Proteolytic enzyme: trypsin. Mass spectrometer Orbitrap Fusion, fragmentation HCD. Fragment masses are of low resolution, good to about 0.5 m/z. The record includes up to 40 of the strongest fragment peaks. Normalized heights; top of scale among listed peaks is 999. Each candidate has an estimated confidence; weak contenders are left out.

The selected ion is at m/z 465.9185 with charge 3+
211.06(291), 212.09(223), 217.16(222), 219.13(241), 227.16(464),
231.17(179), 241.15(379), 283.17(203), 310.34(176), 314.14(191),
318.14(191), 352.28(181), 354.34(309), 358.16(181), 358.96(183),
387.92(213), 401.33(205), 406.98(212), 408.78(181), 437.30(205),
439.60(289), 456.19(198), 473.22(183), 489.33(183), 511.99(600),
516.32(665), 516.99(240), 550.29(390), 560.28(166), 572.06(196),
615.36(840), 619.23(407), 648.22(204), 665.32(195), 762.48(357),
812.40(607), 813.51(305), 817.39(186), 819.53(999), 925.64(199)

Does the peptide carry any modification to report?
Modifications to report: none.

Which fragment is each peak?
314.14	y3
550.29	y5
665.32	y6
812.40	y7
406.98	y7^2
511.99	y9^2
227.16	y2 or b2
813.51	y7 iso1

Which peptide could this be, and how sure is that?
ILFPIFDHVSHA
Estimated probability: 99%
Alternative assignments: none found

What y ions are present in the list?
y3, y5, y6, y7 and y9.

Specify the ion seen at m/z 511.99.
That peak, m/z 511.99, is y9^2: the last 9 residues (PIFDHVSHA), charge 2+.

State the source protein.
Brefeldin A-inhibited guanine nucleotide-exchange protein 5 (BIG5, F4IXW2), residues 1281 to 1292; it is shared, with other genes numbering 4.